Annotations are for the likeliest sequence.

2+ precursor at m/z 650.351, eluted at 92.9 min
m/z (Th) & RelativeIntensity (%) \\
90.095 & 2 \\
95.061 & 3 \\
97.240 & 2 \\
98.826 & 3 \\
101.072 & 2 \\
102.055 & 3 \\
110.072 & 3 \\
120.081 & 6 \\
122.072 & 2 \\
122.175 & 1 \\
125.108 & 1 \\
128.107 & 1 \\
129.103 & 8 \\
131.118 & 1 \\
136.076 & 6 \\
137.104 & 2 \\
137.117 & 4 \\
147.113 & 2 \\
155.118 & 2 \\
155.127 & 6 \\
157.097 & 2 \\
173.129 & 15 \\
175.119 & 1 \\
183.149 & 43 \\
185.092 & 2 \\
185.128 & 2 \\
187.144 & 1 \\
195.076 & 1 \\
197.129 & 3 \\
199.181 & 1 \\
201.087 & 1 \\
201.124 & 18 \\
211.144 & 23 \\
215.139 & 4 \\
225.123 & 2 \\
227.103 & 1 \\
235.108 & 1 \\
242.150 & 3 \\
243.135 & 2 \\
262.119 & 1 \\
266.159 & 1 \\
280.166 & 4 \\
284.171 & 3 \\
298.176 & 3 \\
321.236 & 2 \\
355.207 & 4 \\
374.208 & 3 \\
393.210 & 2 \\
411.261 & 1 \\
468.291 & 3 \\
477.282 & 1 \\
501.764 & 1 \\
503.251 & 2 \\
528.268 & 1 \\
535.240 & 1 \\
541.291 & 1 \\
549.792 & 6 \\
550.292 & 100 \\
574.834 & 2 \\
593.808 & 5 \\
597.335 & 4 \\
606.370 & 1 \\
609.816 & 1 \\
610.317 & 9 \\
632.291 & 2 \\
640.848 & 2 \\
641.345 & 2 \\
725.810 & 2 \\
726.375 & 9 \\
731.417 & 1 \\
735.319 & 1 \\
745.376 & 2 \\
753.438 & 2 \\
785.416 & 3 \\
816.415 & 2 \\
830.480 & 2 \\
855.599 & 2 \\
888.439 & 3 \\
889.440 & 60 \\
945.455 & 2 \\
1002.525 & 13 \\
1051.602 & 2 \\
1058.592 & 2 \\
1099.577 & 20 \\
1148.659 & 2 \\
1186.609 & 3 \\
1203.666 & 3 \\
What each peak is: {"y(1)": 155.13, "y(2)": 284.17, "y(3)": 355.21, "y(4)": 468.29, "y(5)": 597.34, "y(6)": 726.38, "y(7)": 889.44, "y(8)": 1002.53, "y(8)++": 501.76, "y(9)": 1099.58, "y(9)++": 550.29, "y(10)": 1186.61, "y(10)++": 593.81, "b(2)": 201.12, "b(3)": 298.18, "b(4)": 411.26, "y(1)-H2O": 137.12, "y(2)-H2O": 266.16, "y(9)-H2O++": 541.29, "b(3)-H2O": 280.17, "a(2)": 173.13, "precursor-H2O++": 641.35, "internal-SP-CO": 157.10, "internal-PI-CO": 183.15, "internal-SP": 185.09, "internal-LA": 185.13, "internal-AE": 201.09, "internal-PI": 211.14, "internal-EL-CO": 215.14, "internal-EL-H2O": 225.12, "internal-EL": 243.14, "internal-PIY": 374.21, "internal-PIYE": 503.25, "internal-IYEE": 535.24, "internal-PIYEE": 632.29, "internal-PIYEEL": 745.38, "imm E": 102.06, "imm Y": 136.08}
Call: LSPIYEELAEK[Label:13C(6)15N(2)] (confidence 0.99)
Calculated monoisotopic mass: 1298.6849 Da; Bond coverage: 10 of 10; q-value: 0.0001; Protein: Protein disulfide-isomerase (ERp60, Q3YMU0); Protein's organism: Drosophila melanogaster; Measured neutral mass: 1298.687 Da

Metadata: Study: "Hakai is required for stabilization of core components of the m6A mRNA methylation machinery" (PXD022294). Species: Drosophila melanogaster. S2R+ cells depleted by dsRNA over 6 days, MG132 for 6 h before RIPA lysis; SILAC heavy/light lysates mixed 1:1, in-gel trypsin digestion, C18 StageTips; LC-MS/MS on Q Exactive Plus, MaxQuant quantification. Experimental condition: strain: S2R+; material: cells; silac mix: Hakai knockdown (heavy) vs lacZ control knockdown (light), forward. Digest: trypsin. Mass spectrometer Q Exactive Plus, fragmentation HCD.